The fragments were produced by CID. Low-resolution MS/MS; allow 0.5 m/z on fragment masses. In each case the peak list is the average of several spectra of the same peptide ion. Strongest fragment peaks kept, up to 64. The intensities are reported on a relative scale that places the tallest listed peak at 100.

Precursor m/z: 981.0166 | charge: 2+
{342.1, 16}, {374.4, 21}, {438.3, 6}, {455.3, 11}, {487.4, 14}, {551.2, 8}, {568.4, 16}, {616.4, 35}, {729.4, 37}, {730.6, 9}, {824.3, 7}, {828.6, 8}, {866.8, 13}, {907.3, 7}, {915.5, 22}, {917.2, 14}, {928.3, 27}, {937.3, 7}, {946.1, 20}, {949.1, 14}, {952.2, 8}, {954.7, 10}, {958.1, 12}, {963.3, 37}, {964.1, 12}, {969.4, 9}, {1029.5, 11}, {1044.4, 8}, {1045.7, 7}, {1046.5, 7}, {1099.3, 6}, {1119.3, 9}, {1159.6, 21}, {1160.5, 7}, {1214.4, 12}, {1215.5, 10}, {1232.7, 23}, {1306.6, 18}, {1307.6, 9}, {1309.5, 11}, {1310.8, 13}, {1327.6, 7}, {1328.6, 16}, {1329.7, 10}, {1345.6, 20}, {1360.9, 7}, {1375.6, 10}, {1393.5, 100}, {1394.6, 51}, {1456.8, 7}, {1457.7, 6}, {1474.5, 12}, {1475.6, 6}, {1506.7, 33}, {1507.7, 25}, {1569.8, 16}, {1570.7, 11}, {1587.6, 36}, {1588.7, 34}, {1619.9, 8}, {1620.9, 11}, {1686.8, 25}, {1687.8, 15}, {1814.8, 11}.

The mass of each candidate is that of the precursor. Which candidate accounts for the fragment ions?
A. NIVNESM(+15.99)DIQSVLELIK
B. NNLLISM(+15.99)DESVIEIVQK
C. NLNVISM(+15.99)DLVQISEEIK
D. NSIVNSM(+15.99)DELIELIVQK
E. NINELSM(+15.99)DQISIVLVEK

The answer is B. Series b and y, matched ions: 3 for A, 24 for B, 3 for C, 10 for D and 3 for E.

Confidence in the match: near certain
Peak identities: y4 487.4, y5 616.4, y6 729.4, y7 828.6, y8 915.5, y9 1044.4, y10 1159.6, y11 1306.6, y12 1393.5, y13 1506.7, y14 1619.9, b3 342.1, b4 455.3, b5 568.4, b12 1345.6, b14 1587.6, b15 1686.8, b16 1814.8, y12-H2O 1375.6, b4-NH3 438.3, b5-NH3 551.2, b9-NH3 1029.5, b12-H2O 1327.6, b12-NH3 1328.6, b13-H2O 1456.8, b14-H2O 1569.8, y6 iso1 730.6, y10 iso1 1160.5, y11 iso1 1307.6, b12-NH3 iso1 1329.7, y12 iso1 1394.6, y13 iso1 1507.7, b14 iso1 1588.7, b15 iso1 1687.8